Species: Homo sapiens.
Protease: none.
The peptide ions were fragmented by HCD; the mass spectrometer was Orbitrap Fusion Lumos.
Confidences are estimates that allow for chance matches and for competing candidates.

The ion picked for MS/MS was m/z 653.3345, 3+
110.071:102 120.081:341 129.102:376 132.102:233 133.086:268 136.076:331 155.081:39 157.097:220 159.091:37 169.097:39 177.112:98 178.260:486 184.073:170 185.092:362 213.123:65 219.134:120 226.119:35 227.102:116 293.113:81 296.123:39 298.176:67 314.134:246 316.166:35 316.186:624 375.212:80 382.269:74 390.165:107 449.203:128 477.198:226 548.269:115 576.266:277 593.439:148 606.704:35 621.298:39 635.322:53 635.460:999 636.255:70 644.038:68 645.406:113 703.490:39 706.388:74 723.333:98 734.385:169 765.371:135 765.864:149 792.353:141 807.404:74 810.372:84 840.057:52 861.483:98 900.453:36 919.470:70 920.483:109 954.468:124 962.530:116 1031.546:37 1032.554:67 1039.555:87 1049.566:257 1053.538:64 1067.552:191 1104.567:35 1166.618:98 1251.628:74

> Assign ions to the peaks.
132.102 = y1, 219.134 = y2, 316.186 = y3, 861.483 = y7, 962.530 = y8, 1049.566 = y9, 185.092 = b2, 314.134 = b3, 477.198 = b4, 576.266 = b5, 723.333 = b6, 810.372 = b7, 765.371 = b13++, 298.176 = y3-H2O, 1031.546 = y9-H2O, 296.123 = b3-H2O, 792.353 = b7-H2O, 157.097 = a2, 449.203 = a4, 548.269 = a5, 227.102 = internal PE, 293.113 = internal EY, 390.165 = internal PEY, 120.081 = F immonium, 136.076 = Y immonium

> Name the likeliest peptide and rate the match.
SPEYVFSVSTFRELPSL (99%)

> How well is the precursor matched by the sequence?
We calculate m/z 653.3350, so the error is -0.8 ppm.

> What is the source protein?
Collagen alpha-3(VI) chain (COL6A3, P12111), residues 1384 to 1400.